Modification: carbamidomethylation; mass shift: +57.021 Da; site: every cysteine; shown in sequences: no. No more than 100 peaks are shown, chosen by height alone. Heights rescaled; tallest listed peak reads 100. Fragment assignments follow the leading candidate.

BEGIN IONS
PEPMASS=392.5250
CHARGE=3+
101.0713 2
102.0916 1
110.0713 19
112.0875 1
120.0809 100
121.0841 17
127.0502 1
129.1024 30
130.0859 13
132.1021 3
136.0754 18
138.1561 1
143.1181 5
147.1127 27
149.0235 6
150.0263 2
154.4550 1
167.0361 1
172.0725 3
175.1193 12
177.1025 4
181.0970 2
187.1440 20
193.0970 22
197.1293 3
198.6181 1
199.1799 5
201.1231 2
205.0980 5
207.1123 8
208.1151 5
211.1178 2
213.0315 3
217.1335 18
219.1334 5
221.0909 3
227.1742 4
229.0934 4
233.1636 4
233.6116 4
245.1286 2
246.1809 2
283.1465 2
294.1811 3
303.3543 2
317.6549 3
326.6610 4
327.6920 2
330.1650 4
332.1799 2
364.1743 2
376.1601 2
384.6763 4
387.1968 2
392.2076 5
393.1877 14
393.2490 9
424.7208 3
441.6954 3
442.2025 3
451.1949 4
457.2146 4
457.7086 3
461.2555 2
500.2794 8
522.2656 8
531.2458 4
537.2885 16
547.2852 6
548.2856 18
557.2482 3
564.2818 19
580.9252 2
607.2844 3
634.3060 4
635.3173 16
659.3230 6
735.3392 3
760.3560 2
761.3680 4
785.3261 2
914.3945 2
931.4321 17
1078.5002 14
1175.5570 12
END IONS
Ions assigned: 147.1127: y1 | 294.1811: y2 | 522.2656: y4 | 659.3230: y5 | 330.1650: y5^2+ | 931.4321: y8 | 1078.5002: y9 | 245.1286: b2 | 384.6763: b7^2+ | 441.6954: b8^2+ | 129.1024: y1-18 | 130.0859: y1-17 | 457.2146: y8-18^2+ | 457.7086: y8-17^2+ | 531.2458: y9-17^2+ | 376.1601: b7-17^2+ | 217.1335: a2 | 1175.5570: prec | 172.0725: int GN | 177.1025: int FG-28 | 205.0980: int FG | 229.0934: int NN | 110.0713: Imm-H | 120.0809: Imm-F | 121.0841: Imm-F M+1
Possible sequences:
* PFGNTHNNFK [99%]
PTMs: none
Calculated mass: 1174.5520 Da
Share of listed intensity explained: 51%
Bonds covered: 7 of 9
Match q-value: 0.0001
Order not fixed by the main ion series: G3-T5

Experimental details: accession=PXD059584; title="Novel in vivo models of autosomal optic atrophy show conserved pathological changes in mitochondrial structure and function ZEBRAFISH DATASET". The sample is from Danio rerio. Experimental condition: material: larval heads. Digestion of the proteins employed trypsin. Measurements were performed with Q Exactive as the instrument. Fragments with a clear isotope pattern were recalculated as singly charged ions.